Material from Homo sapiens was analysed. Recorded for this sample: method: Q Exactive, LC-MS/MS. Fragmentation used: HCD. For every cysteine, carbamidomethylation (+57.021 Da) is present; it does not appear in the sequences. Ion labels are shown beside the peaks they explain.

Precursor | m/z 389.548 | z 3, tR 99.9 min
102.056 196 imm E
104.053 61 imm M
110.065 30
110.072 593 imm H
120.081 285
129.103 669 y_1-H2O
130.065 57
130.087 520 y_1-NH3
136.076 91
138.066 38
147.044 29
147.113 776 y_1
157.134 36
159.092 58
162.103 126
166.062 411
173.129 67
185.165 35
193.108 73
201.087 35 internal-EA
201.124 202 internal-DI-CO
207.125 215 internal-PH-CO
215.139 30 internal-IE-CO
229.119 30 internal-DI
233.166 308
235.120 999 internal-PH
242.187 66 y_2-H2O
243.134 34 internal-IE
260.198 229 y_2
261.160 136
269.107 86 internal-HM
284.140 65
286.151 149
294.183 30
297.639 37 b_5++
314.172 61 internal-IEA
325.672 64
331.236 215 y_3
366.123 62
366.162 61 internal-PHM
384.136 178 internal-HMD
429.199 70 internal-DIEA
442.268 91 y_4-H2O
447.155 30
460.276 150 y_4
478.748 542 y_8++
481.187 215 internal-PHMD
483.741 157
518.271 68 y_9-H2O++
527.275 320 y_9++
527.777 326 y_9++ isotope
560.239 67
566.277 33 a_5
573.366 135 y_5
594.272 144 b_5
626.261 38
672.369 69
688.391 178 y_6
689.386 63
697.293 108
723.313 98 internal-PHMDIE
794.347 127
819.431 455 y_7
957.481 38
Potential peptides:
#1 IPHMDIEALK (99%)
Modifications: none | Molecular formula: C52H87N13O15S | Calculated mass: 1165.6165 Da | Share of listed intensity explained: 74% | Bonds covered: 9 of 9 | Protein match: Large ribosomal subunit protein uL1 (RPL10A, P62906) | Residues: 82-91 | Residues whose order the peaks leave open: none